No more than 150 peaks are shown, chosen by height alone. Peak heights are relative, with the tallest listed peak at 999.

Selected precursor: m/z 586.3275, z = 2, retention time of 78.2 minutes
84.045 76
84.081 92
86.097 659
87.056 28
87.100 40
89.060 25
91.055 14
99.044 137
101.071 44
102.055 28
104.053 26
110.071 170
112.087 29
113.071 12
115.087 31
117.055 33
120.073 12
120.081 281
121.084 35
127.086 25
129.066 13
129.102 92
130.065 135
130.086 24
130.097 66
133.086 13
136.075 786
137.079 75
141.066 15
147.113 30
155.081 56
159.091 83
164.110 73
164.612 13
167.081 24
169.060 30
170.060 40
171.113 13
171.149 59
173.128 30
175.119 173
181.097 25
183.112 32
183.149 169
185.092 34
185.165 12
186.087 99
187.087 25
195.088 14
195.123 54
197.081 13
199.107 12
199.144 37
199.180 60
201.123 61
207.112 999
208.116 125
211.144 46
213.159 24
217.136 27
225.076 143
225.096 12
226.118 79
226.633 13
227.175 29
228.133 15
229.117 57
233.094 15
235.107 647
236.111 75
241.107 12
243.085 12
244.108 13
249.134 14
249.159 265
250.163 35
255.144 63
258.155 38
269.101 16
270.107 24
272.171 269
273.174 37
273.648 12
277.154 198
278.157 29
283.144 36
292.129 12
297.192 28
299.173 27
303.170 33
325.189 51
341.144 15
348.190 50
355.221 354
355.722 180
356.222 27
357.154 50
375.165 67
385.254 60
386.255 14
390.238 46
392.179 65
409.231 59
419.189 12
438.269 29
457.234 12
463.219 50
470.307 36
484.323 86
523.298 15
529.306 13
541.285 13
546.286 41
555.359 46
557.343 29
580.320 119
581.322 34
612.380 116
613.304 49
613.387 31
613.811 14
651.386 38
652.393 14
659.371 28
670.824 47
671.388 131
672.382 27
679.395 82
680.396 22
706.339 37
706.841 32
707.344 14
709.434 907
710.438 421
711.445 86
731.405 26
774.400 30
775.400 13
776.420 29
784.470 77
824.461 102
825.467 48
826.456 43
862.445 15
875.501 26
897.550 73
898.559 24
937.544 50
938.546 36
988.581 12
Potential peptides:
* AYLDPGAVLPR [99%]
Mods: none
Elemental formula: C54H86N14O15
Matched intensity: 66%
Bonds covered: 9 of 10
Species: Homo sapiens
Residues the ladder does not order: A1-Y2
Marked peaks: Imm-L/I (86.10) | Imm-L/I iso1 (87.10) | int GA-CO (101.07) | Imm-R-NH3 (112.09) | int PG-CO (127.09) | int GA (129.07) | Imm-Y (136.08) | Imm-Y iso1 (137.08) | int PG (155.08) | int AV (171.11) | y1 (175.12) | int LP-CO (183.15) | int VL-CO (185.17) | int LD-CO (201.12) | a2 (207.11) | a2 iso1 (208.12) | int LP (211.14) | int VL (213.16) | int PGA (226.12) | int GAV (228.13) | int LD (229.12) | b2 (235.11) | b2 iso1 (236.11) | int YL-CO (249.16) | int YL-CO iso1 (250.16) | y2-NH3 (255.14) | int DPG (270.11) | y2 (272.17) | y2 iso1 (273.17) | int YL (277.15) | int YL iso1 (278.16) | int PGAV (325.19) | int DPGA (341.14) | b3 (348.19) | y7++ (355.22) | y7++ iso1 (355.72) | y7++ iso2 (356.22) | y3 (385.25) | y3 iso1 (386.26) | int YLD (392.18) | int PGAVL (438.27) | b4 (463.22) | y4 (484.32) | y5 (555.36) | y6 (612.38) | y6 iso1 (613.39) | y7 (709.43) | y7 iso1 (710.44) | y7 iso2 (711.45) | y8 (824.46) | y8 iso1 (825.47) | y9 (937.54) | y9 iso1 (938.55)

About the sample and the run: Species sampled: Homo sapiens. Sample conditions: strain: SNU175. For digestion, trypsin was used. Fragmentation = HCD.